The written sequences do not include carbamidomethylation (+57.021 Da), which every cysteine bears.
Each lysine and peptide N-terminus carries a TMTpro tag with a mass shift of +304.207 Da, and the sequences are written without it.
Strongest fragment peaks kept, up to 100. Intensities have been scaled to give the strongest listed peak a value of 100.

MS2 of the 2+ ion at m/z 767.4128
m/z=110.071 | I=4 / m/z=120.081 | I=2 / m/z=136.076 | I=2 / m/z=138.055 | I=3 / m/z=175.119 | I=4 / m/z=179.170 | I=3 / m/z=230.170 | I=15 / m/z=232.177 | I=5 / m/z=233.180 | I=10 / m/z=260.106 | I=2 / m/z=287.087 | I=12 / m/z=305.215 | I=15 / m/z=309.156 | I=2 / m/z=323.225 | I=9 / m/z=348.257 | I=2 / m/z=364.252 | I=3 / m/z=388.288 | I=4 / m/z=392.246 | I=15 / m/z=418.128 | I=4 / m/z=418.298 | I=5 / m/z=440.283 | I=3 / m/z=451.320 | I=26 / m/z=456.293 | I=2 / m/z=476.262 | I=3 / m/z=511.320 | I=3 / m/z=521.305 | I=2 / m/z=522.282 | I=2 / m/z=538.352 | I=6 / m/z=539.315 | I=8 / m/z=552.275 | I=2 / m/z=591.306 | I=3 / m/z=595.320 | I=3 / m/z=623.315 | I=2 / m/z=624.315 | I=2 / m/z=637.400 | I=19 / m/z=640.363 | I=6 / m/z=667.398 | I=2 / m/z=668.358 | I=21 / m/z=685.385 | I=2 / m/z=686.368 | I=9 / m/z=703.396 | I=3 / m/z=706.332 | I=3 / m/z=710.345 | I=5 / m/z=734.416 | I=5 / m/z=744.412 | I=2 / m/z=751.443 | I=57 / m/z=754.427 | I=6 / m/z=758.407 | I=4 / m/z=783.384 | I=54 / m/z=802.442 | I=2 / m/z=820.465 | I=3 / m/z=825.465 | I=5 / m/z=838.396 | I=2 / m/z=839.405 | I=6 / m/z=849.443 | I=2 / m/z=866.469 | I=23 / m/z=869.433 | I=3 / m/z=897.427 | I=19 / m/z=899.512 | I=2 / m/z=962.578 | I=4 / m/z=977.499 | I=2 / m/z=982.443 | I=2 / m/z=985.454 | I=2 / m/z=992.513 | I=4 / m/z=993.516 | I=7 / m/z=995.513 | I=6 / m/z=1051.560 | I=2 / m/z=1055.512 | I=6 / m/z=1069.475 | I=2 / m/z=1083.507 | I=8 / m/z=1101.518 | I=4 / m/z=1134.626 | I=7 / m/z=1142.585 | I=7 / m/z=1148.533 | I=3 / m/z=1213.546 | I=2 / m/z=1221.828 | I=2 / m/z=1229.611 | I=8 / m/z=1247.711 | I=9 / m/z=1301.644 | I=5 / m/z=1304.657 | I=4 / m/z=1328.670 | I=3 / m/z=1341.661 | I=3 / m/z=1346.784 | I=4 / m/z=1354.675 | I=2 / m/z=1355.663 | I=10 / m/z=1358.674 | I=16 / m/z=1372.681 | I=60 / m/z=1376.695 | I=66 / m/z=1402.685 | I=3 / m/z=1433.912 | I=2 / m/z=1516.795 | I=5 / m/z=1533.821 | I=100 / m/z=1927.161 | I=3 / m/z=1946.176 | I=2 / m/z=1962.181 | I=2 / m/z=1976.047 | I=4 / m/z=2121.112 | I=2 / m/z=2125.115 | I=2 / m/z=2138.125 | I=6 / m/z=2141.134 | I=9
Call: SFEN(deam)NWK (very strong)
Modifications: deamidation on N4; Molecular formula: C58[13C]14H106N12[15N]4O20; Calculated mass: 1532.8120 Da; Precursor error: -0.6 ppm; Intensity explained: 49%; Bonds covered: 6 of 6; Protein match: ATP-dependent 6-phosphofructokinase, liver type (Pfkl, P30835); Location: 377-383; Protein's organism: Rattus norvegicus; Precursor neutral mass: 1532.811 Da; Stretches of unproven order: none
Annotation: {"y1": 451.320, "y2": 637.400, "y3": 751.443, "y4": 866.469, "y5": 995.513, "y6": 1142.585, "b1": 392.246, "b2": 539.315, "b3": 668.358, "b4": 783.384, "b5": 897.427, "b6": 1083.507, "y3-17": 734.416, "y4-17": 849.443, "y5-18": 977.499, "b2-18": 521.305, "a1": 364.252, "a2": 511.320, "a3": 640.363, "a5": 869.433, "a6": 1055.512, "precursor-18^2": 758.407, "precursor": 1533.821, "F immonium": 120.081, "cleaved tag": 305.215}

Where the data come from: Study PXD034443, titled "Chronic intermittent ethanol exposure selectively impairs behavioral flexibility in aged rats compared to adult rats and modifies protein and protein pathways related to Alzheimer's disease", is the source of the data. Species: Rattus norvegicus. Experimental condition: material: hippocampus; time: aged (70 weeks old at start); tmt mix: ethanol gavage and water gavage rats; fraction: 2. The digesting enzyme was trypsin. Run on Q Exactive HF.